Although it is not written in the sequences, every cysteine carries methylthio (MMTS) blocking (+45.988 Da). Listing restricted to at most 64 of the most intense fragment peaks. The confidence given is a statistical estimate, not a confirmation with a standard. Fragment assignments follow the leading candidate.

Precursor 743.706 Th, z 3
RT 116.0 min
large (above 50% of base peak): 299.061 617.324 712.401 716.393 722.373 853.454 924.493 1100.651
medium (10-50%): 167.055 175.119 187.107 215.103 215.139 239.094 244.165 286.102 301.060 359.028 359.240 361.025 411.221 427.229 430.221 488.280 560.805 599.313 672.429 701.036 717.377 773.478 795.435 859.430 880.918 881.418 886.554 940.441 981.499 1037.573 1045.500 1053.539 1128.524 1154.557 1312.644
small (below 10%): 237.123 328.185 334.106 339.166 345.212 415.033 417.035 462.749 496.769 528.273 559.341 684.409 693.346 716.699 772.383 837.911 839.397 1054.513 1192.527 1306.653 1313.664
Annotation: {"y1": 175.119, "y3": 359.240, "y4": 488.280, "y5": 617.324, "y6": 716.393, "y7": 853.454, "y7++": 427.229, "y8": 924.493, "y8++": 462.749, "y9": 1037.573, "b4": 528.273, "b5": 599.313, "b6": 712.401, "b7": 859.430, "b7++": 430.221, "b9": 1045.500, "b10": 1192.527, "b7-CH4SO": 795.435, "b9-CH4SO": 981.499, "prec-CH4SO+++": 722.373, "int M(ox)AD": 334.106}
Proposed sequence: RLEEALM(ox)ADM(ox)LAHVEELAR, confident
Modified residues: oxidation on M7 and oxidation on M10; Chemical formula: C93H157N27O32S2; Calculated mass: 2228.0929 Da; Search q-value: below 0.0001; Protein match: Methyl-CpG-binding domain protein 3 (MBD3, O95983); Location: 238-256; Precursor neutral mass: 2228.096 Da; Order not fixed by the main ion series: R1-E4, A8-D9, L17-A18

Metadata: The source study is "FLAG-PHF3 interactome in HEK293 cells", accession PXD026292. Sample origin: Homo sapiens. Conditions of this sample: strain: HEK293T; material: cells (anti-FLAG immunoprecipitate); treatment: empty vector control; time: 48 h after transfection; extract: glycine eluate, trypsin digest. The proteins underwent trypsin digestion. Setup: Q Exactive, HCD.